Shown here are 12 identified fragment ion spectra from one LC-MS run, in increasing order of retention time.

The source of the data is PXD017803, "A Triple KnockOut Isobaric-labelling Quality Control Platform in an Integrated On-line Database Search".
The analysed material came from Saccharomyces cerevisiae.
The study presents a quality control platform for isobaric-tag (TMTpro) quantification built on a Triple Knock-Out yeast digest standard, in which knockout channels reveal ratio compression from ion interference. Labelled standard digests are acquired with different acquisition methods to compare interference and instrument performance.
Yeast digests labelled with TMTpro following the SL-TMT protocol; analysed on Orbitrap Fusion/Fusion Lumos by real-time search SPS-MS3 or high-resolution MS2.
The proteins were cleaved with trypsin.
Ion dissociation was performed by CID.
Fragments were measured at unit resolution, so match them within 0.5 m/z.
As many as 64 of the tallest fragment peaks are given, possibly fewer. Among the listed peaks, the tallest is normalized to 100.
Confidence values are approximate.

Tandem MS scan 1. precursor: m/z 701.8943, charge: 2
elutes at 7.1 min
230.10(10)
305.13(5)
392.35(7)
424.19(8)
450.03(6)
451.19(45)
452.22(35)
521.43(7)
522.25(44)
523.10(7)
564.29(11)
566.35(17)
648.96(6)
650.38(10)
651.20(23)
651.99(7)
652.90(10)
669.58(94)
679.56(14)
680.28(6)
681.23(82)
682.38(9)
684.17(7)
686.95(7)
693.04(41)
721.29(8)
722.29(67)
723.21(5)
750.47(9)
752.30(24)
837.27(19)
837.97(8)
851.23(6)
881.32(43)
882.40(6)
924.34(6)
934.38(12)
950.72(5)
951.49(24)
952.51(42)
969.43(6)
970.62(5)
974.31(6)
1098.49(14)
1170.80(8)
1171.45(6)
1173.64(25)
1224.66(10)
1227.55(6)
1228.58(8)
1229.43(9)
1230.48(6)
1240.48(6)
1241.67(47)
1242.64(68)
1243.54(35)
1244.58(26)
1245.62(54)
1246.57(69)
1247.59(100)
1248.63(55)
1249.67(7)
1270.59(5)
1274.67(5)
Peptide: (itraq8)-FNDAEAK(itraq8)
Certainty: 0.99
PTMs: an iTRAQ 8-plex tag on the N-terminus and an iTRAQ 8-plex tag on K7; Matched intensity: 38%; Source protein: Pyruvate dehydrogenase complex protein X component, mitochondrial (PDX1, P16451); Location: 390-396; Taxon: Saccharomyces cerevisiae
Labelled peaks:
424.19 → a1
451.19 → y1
522.25 → y2
523.10 → y2 13C
566.35 → b2
651.20 → y3
681.23 → b3
682.38 → b3 13C
693.04 → parent-H2O(2+)
722.29 → y4
723.21 → y4 13C
752.30 → b4
837.27 → y5
881.32 → b5
882.40 → b5 13C
924.34 → a6
934.38 → b6-H2O or y6-NH3
951.49 → y6
952.51 → b6

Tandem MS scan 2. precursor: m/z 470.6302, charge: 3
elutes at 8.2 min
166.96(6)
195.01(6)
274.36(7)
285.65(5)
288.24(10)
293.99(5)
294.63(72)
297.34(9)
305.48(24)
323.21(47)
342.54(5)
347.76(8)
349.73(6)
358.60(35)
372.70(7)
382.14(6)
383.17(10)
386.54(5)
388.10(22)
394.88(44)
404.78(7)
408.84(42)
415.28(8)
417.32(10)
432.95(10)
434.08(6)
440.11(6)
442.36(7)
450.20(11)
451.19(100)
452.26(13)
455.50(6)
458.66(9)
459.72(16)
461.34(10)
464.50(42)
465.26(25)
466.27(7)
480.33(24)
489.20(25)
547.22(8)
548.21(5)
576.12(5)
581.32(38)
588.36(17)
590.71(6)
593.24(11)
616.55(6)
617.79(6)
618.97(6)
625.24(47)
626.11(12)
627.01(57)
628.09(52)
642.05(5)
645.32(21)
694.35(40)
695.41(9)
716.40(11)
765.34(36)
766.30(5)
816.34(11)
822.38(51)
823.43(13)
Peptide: (itraq8)-YIIAGHK(itraq8)
Certainty: 0.99
PTMs: an iTRAQ 8-plex tag on the N-terminus and an iTRAQ 8-plex tag on K7; Matched intensity: 50%; Source protein: Eukaryotic translation initiation factor 3 subunit I (TIF34, P40217); Location: 167-173; Taxon: Saccharomyces cerevisiae
Labelled peaks:
294.63 → y2(2+)
323.21 → y3(2+)
358.60 → y4(2+)
383.17 → b4(2+)
415.28 → y5(2+)
440.11 → a1
451.19 → y1
452.26 → y1 13C
464.50 → parent-H2O(3+)
480.33 → b6(2+)
581.32 → b2
588.36 → y2
645.32 → y3
694.35 → b3
695.41 → b3 13C
716.40 → y4
765.34 → b4
766.30 → b4 13C
822.38 → b5
823.43 → b5 13C

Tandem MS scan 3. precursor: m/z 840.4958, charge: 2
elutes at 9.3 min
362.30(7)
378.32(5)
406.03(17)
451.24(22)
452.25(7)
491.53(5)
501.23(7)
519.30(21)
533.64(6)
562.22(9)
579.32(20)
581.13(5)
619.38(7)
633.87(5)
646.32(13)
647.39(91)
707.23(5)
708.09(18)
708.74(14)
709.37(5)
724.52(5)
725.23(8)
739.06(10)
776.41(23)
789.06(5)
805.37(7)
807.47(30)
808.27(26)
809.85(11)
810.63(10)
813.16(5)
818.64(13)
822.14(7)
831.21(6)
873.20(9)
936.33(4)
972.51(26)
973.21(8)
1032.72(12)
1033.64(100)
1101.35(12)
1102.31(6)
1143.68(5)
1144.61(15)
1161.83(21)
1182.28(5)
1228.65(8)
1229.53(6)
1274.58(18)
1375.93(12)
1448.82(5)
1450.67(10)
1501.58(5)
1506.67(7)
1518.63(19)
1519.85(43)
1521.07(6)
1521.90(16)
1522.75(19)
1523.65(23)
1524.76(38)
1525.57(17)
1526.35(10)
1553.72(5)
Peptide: (itraq8)-TIQPEVEQK(itraq8)
Certainty: 0.99
PTMs: an iTRAQ 8-plex tag on the N-terminus and an iTRAQ 8-plex tag on K9; Matched intensity: 47%; Source protein: Myosin tail region-interacting protein MTI1 (BBC1, P47068); Location: 88-96; Taxon: Saccharomyces cerevisiae
Labelled peaks:
378.32 → a1
406.03 → b1
451.24 → y1
452.25 → y1 13C
501.23 → b2-H2O
519.30 → b2
562.22 → y2-NH3
579.32 → y2
619.38 → a3
647.39 → b3
807.47 → y4
936.33 → y5
972.51 → b6
1033.64 → y6
1101.35 → b7
1102.31 → b7 13C
1143.68 → y7-H2O
1144.61 → y7-NH3
1161.83 → y7
1274.58 → y8

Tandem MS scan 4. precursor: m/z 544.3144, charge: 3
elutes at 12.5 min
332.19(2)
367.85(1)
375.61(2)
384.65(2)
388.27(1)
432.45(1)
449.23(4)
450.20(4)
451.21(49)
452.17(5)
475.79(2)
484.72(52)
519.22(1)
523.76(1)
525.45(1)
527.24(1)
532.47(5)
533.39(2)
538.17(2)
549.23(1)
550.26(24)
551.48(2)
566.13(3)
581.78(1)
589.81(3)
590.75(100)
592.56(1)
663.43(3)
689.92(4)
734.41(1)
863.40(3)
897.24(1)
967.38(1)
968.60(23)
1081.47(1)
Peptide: (itraq8)-YGNEEALVK(itraq8)
Certainty: 0.99
PTMs: an iTRAQ 8-plex tag on the N-terminus and an iTRAQ 8-plex tag on K9; Matched intensity: 86%; Source protein: Arginine--tRNA ligase, cytoplasmic (YDR341C, Q05506); Location: 206-214; Taxon: Saccharomyces cerevisiae
Labelled peaks:
332.19 → y3(2+)
384.65 → b4(2+)
449.23 → b5(2+)
451.21 → y1
452.17 → y1 13C
484.72 → b6(2+)
550.26 → y2
590.75 → b8(2+)
663.43 → y3
734.41 → y4
863.40 → y5
968.60 → b6
1081.47 → b7

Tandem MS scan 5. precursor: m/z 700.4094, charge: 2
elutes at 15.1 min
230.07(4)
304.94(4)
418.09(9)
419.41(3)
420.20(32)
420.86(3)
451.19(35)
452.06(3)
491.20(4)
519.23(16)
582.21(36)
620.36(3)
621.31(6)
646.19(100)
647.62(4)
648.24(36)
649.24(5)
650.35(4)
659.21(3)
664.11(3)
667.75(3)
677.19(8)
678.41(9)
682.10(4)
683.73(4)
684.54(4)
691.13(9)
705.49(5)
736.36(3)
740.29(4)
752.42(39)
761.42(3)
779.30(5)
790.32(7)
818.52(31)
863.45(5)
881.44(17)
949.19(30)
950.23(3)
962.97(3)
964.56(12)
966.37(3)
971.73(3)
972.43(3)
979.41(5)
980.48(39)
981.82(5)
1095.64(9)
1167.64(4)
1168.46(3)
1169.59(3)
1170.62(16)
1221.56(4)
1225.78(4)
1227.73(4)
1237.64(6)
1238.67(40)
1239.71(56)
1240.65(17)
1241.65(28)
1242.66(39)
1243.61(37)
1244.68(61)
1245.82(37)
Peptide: (itraq8)-DVEGIMK(itraq8)
Certainty: 0.99
PTMs: an iTRAQ 8-plex tag on the N-terminus and an iTRAQ 8-plex tag on K7; Matched intensity: 34%; Source protein: Chorismate mutase (ARO7, P32178); Location: 184-190; Taxon: Saccharomyces cerevisiae
Labelled peaks:
420.20 → b1
451.19 → y1
452.06 → y1 13C
491.20 → a2
519.23 → b2
582.21 → y2
620.36 → a3
648.24 → b3
649.24 → b3 13C
678.41 → y3-NH3
691.13 → parent-H2O(2+)
752.42 → y4
818.52 → b5
863.45 → y5-H2O
881.44 → y5
980.48 → y6

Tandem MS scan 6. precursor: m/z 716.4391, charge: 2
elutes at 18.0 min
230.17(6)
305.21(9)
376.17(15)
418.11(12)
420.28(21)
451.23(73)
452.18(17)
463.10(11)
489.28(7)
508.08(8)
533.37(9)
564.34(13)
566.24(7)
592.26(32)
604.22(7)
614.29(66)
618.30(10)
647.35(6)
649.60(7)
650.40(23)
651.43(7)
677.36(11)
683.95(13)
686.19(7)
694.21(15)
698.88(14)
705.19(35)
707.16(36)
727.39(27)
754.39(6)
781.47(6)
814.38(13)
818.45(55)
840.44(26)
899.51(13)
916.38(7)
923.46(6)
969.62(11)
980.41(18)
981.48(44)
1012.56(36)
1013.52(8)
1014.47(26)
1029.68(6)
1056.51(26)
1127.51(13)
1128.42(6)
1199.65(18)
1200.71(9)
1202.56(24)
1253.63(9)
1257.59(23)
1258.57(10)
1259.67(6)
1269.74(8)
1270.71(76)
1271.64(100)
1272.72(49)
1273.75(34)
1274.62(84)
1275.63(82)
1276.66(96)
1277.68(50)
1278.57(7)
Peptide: (itraq8)-IAEYSLK(itraq8)
Certainty: 0.90
PTMs: an iTRAQ 8-plex tag on the N-terminus and an iTRAQ 8-plex tag on K7; Matched intensity: 19%; Source protein: Proliferating cell nuclear antigen (POL30, P15873); Location: 111-117; Taxon: Saccharomyces cerevisiae
Labelled peaks:
418.11 → b1
451.23 → y1
452.18 → y1 13C
489.28 → b2
508.08 → y6(2+)
564.34 → y2
618.30 → b3
707.16 → parent-H2O(2+)
781.47 → b4
814.38 → y4
840.44 → a5
981.48 → b6
1014.47 → y6

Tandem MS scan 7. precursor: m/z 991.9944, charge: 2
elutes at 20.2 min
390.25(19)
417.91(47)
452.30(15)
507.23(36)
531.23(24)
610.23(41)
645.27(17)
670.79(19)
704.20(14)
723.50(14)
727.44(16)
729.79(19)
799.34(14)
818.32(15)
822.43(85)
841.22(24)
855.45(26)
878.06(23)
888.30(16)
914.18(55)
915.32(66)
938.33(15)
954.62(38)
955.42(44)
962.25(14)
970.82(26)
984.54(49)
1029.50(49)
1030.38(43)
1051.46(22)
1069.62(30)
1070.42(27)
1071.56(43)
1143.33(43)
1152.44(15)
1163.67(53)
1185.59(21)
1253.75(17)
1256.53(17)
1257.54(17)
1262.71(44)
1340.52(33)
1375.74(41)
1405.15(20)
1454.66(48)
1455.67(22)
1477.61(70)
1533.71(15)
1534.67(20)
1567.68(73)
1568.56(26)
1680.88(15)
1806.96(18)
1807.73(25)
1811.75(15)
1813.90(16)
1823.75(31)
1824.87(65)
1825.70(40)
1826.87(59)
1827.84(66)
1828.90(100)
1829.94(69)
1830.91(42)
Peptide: (itraq8)-SDYEDDLNFEK(itraq8)
Certainty: 0.90
PTMs: an iTRAQ 8-plex tag on the N-terminus and an iTRAQ 8-plex tag on K11; Matched intensity: 10%; Source protein: Myosin tail region-interacting protein MTI1 (BBC1, P47068); Location: 18-28; Taxon: Saccharomyces cerevisiae
Labelled peaks:
507.23 → b2
727.44 → y3
799.34 → b4
954.62 → y5
1029.50 → b6
1069.62 → y6
1256.53 → b8
1257.54 → b8 13C

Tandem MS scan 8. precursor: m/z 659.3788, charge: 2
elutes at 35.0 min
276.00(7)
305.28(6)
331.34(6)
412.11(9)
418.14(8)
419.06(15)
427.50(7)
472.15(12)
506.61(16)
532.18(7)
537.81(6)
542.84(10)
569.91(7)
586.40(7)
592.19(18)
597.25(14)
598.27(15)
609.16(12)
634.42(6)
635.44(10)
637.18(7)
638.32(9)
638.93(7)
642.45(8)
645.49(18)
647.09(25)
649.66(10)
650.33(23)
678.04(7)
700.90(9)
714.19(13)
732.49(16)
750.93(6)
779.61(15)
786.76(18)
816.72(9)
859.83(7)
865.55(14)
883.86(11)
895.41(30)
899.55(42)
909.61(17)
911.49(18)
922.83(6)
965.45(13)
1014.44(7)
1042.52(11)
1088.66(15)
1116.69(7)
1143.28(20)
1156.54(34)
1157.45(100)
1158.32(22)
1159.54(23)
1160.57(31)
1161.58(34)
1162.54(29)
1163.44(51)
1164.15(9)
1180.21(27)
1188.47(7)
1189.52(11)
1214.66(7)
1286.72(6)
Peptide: (itraq8)-NLLSYFTR
Certainty: 0.99
PTMs: an iTRAQ 8-plex tag on the N-terminus; Matched intensity: 17%; Source protein: Mitochondrial escape protein 2 (YME2, P32843); Location: 170-177; Taxon: Saccharomyces cerevisiae
Labelled peaks:
276.00 → y2
419.06 → b1
532.18 → b2
586.40 → y4
645.49 → b3
650.33 → parent-H2O(2+)
732.49 → b4
895.41 → b5
899.55 → y7
1042.52 → b6

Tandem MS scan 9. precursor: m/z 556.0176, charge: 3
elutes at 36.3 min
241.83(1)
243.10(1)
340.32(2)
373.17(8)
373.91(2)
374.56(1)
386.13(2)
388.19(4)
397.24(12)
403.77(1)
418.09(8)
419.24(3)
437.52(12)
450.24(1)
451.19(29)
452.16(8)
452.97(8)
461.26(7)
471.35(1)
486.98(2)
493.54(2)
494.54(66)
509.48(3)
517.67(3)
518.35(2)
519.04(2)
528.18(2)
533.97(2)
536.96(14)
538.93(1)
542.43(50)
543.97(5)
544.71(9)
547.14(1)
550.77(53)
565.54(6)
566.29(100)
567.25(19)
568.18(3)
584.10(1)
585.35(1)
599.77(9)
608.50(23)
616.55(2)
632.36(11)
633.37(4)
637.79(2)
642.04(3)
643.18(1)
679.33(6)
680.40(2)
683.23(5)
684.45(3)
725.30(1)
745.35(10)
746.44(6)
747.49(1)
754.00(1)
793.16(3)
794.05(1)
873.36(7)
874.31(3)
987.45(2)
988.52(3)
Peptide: (itraq8)-LTILQNLDK(itraq8)
Certainty: 0.99
PTMs: an iTRAQ 8-plex tag on the N-terminus and an iTRAQ 8-plex tag on K9; Matched intensity: 71%; Source protein: GPI transamidase component GPI17 (GPI17, Q04080); Location: 378-386; Taxon: Saccharomyces cerevisiae
Labelled peaks:
373.17 → b4(2+)
397.24 → y4(2+)
418.09 → b1
419.24 → b1 13C
437.52 → b5(2+)
451.19 → y1
452.16 → y1 13C
461.26 → y5(2+)
494.54 → b6(2+)
517.67 → y6(2+)
550.77 → b7(2+)
566.29 → y2
567.25 → y2 13C
599.77 → b8-H2O(2+) or b8-NH3(2+)
608.50 → b8(2+)
632.36 → b3
633.37 → b3 13C
679.33 → y3
680.40 → y3 13C
745.35 → b4
873.36 → b5
874.31 → b5 13C
987.45 → b6

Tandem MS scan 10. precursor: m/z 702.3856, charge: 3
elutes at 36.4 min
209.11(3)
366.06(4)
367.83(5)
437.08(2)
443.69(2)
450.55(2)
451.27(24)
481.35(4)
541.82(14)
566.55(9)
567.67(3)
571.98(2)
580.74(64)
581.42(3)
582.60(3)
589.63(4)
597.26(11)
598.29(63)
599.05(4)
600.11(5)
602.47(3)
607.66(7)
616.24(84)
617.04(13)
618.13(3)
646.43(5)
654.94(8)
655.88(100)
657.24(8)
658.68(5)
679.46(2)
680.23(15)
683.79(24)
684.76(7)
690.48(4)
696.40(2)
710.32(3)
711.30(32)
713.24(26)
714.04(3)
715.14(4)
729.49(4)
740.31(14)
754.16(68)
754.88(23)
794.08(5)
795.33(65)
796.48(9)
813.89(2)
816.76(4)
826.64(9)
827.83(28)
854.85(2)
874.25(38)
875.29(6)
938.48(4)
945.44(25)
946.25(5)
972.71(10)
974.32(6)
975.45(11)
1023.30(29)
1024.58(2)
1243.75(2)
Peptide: (itraq8)-FIDDPMHAYIFK(itraq8)
Certainty: 0.99
PTMs: an iTRAQ 8-plex tag on the N-terminus and an iTRAQ 8-plex tag on K12; Matched intensity: 72%; Source protein: Ubiquinone biosynthesis protein COQ4, mitochondrial (COQ4, O13525); Location: 193-204; Taxon: Saccharomyces cerevisiae
Labelled peaks:
451.27 → y1
541.82 → y6(2+)
580.74 → b7(2+)
598.29 → y2
616.24 → b8(2+)
655.88 → y8(2+)
680.23 → b3
711.30 → y3
713.24 → y9(2+)
754.16 → b10(2+)
795.33 → b4
796.48 → b4 13C
827.83 → b11(2+) or y11(2+)
874.25 → y4 or b5-H2O
945.44 → y5
946.25 → y5 13C
1023.30 → b6

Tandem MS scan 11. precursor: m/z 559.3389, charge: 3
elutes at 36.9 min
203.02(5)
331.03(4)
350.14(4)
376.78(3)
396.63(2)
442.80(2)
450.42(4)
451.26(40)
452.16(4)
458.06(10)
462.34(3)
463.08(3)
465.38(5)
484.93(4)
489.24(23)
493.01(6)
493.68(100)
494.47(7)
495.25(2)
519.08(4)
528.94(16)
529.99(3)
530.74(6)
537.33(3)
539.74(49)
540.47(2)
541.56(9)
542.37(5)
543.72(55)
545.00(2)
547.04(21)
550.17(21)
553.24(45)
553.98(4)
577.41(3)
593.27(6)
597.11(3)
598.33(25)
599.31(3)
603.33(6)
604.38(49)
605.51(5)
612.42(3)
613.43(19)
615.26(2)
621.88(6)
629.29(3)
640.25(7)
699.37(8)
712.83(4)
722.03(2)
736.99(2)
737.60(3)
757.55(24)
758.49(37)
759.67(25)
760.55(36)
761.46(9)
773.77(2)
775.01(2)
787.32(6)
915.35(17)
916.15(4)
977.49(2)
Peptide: (itraq8)-INIFNATFK(itraq8)
Certainty: 0.90
PTMs: an iTRAQ 8-plex tag on the N-terminus and an iTRAQ 8-plex tag on K9; Matched intensity: 34%; Source protein: Vacuolar protein sorting-associated protein 30 (VPS30, Q02948); Location: 320-328; Taxon: Saccharomyces cerevisiae
Labelled peaks:
442.80 → y5(2+)
451.26 → y1
452.16 → y1 13C
489.24 → b6(2+)
539.74 → b7(2+)
553.24 → parent-H2O(3+)
598.33 → y2
599.31 → y2 13C
604.38 → b8-H2O(2+)
613.43 → b8(2+)
699.37 → y3
977.49 → b6

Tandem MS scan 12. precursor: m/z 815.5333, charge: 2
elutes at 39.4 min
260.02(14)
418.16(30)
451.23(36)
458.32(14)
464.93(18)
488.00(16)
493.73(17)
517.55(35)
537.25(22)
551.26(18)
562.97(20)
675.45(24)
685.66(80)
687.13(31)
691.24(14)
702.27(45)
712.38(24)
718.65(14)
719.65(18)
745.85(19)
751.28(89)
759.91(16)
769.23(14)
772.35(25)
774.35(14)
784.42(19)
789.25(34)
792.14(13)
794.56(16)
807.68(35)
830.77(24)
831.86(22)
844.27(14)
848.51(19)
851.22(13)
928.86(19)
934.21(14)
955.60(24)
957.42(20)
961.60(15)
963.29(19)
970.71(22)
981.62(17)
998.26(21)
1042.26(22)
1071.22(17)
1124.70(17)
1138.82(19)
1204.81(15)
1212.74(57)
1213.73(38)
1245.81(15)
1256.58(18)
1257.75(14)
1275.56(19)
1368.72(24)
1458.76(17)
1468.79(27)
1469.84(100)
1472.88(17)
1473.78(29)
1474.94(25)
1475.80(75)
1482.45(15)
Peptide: (itraq8)-IGLNLITILISR
Certainty: 0.95
PTMs: an iTRAQ 8-plex tag on the N-terminus; Matched intensity: 13%; Source protein: Deadenylation-dependent mRNA-decapping factor PAT1 (PAT1, P25644); Location: 629-640; Taxon: Saccharomyces cerevisiae
Labelled peaks:
418.16 → b1
464.93 → y8(2+)
702.27 → y6 or b4
1212.74 → y11
1213.73 → y11 13C
1368.72 → b10